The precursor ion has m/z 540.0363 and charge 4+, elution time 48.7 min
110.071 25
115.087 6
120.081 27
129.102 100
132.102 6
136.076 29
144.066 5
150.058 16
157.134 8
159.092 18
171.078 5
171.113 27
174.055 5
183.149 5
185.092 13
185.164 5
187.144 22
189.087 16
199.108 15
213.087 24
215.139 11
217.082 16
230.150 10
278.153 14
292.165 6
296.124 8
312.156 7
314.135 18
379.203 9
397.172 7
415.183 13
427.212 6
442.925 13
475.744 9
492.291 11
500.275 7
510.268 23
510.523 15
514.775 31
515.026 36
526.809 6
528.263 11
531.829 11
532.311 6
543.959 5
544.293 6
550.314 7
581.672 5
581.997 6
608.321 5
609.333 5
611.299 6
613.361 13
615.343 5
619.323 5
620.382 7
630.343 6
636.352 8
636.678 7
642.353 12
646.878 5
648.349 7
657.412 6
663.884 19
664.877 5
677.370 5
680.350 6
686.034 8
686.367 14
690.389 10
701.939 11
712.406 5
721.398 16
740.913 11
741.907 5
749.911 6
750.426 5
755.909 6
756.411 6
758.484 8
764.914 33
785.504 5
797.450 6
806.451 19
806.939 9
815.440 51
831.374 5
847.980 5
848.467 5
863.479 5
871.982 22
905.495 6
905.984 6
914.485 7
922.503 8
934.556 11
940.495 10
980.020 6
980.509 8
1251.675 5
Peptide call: TPDTLTSDTYKKWKLTKM
Certainty: 99%
Other contenders: none
Mass error: -1.2 ppm
Backbone bonds with an ion: 16 of 17
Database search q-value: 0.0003
Protein match: Calpain-2 catalytic subunit (CAPN2, P17655)
Location: 344-361
Fragment assignments:
136.076  immonium Y
150.058  y1
159.092  immonium W
171.078  int. TS-H2O
171.113  a2
185.092  int. PD-CO
187.144  int. TL-CO
189.087  int. TS
199.108  b2
213.087  int. PD
215.139  int. TL
217.082  int. DT
230.150  int. TK
278.153  y2
292.165  int. YK
296.124  b3-H2O
314.135  b3
379.203  y3
397.172  b4-H2O
415.183  b4
442.925  y10+++
492.291  y4
500.275  a5
514.775  y17++++
515.026  y17++++ iso1
528.263  b5
531.829  y8++
543.959  y13+++
544.293  y13+++ iso1
611.299  b6-H2O
613.361  y9++
615.343  y15+++
620.382  y5
663.884  y10++
686.034  y17+++
686.367  y17+++ iso1
721.398  y11++
755.909  y12-H2O++
756.411  y12-H2O++ iso1
764.914  y12++
815.440  y13++
831.374  b8
871.982  y14++
922.503  y15++
934.556  y7
940.495  b16++
980.020  y16++

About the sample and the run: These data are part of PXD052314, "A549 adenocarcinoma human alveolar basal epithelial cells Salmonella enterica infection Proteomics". The study's record names Escherichia coli and Homo sapiens. A549 cells infected with Salmonella enterica; MAPP proteasome-peptide isolation, proteasome pull-down and whole-cell extract; trypsin digestion for shotgun; label-free LC-MS/MS on Orbitrap Exploris 480. Recorded for this sample: strain: A549; material: cells. The peptides were measured without protease digestion. Spectra from Orbitrap Exploris 480, fragmentation method HCD.